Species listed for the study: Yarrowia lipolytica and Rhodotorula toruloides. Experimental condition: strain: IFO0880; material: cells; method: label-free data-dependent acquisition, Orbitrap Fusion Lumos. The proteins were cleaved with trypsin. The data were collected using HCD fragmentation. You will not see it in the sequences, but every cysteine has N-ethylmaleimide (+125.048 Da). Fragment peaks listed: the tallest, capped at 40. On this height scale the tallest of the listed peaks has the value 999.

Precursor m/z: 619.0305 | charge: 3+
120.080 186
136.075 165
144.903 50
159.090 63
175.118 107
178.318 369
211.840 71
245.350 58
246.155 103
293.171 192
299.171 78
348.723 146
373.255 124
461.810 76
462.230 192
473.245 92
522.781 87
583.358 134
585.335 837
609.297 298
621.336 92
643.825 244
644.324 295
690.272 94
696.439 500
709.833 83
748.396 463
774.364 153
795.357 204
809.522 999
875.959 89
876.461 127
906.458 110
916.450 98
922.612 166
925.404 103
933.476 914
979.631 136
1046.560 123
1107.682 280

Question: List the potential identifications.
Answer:
1. AREILLLLGQYPDVVR - very high, 99%

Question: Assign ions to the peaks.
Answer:
imm. Y: 136.075
y1: 175.118
y5++: 293.171
LGQ internal: 299.171
b6++: 348.723
y3: 373.255
b8++: 461.810
LGQY internal: 462.230
b5: 583.358
y5: 585.335
b6: 696.439
y6: 748.396
b7: 809.522
y7: 876.461
y8-NH3: 916.450
b8: 922.612
y8: 933.476
b9: 979.631
y9: 1046.560
b10: 1107.682

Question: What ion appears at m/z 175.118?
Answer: m/z: 175.118 | Ion: y1 | Description: the last residue (R), charge 1+

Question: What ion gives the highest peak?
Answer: The peak at m/z 809.522 is b7: the first 7 residues (AREILLL), charge 1+.

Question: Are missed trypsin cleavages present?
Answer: Cleavage was missed after R2, for a total of 1.

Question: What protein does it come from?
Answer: arginine--tRNA ligase (RHTO0S_07e00188g, A0A061AYC8, Rhodotorula toruloides), residues 552 to 567; number of other genes with the same peptide: 1.